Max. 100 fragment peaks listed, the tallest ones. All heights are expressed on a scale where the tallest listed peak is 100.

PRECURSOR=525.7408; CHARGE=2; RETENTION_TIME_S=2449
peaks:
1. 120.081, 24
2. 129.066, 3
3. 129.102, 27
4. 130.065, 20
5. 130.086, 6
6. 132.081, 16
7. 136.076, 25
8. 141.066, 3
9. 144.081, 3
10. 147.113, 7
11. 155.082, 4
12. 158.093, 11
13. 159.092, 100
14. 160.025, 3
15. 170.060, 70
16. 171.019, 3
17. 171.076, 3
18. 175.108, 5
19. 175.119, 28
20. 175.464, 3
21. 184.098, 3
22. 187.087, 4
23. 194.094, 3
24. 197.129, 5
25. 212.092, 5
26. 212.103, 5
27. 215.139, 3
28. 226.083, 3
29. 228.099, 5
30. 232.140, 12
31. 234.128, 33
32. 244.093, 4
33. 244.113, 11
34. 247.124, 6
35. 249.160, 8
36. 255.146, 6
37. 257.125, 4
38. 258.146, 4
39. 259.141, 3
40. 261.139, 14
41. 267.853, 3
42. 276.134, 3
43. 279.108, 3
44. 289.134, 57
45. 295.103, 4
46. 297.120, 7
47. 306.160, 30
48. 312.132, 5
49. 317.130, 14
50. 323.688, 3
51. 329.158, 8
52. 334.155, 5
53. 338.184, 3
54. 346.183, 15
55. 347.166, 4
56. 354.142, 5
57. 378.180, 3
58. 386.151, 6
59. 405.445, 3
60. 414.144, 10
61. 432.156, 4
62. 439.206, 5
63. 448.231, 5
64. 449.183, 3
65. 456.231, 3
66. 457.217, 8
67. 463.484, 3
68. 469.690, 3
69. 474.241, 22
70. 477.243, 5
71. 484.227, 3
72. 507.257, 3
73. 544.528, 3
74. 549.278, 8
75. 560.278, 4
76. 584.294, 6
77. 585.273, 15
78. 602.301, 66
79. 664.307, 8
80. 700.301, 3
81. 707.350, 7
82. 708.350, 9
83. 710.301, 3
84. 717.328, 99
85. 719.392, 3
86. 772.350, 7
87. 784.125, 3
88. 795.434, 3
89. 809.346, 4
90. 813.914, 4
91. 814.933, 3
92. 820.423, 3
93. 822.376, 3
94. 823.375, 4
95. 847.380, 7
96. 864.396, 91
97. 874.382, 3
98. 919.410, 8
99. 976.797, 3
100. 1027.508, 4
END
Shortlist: {"WFDQQNGR": "99%"}
Mods: none | Precursor error: -0.8 ppm | Intensity explained: 48% | Bonds covered: 7 of 7 | Source protein: Histone H1.10 (H1-10, Q92522) | Position in protein: 79-86 | Species: Homo sapiens
Annotated peaks:
y1+ 175.12
y2+ 232.14
y3+ 346.18
y4+ 474.24
y5+ 602.30
y6+ 717.33
y7+ 864.40
b2+ 334.16
b3+ 449.18
y1-NH3+ 158.09
y3-NH3+ 329.16
y4-H2O+ 456.23
y4-NH3+ 457.22
y5-NH3+ 585.27
y6-NH3+ 700.30
a2+ 306.16
internal DQ 244.09
internal QQ 257.13
imm(F) 120.08
imm(W) 159.09

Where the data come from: The origin of the sample is Homo sapiens. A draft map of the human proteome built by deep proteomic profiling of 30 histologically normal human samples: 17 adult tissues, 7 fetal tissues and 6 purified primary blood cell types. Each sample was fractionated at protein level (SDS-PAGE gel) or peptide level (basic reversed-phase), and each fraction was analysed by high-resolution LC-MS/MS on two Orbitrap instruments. Sample details: clinical group: histologically normal; time: fetal; material: heart; extract: basic reversed-phase peptide fractionation; method: basic reversed-phase fractionation, LTQ Orbitrap Elite; fraction: 13. Fragmentation technique: HCD.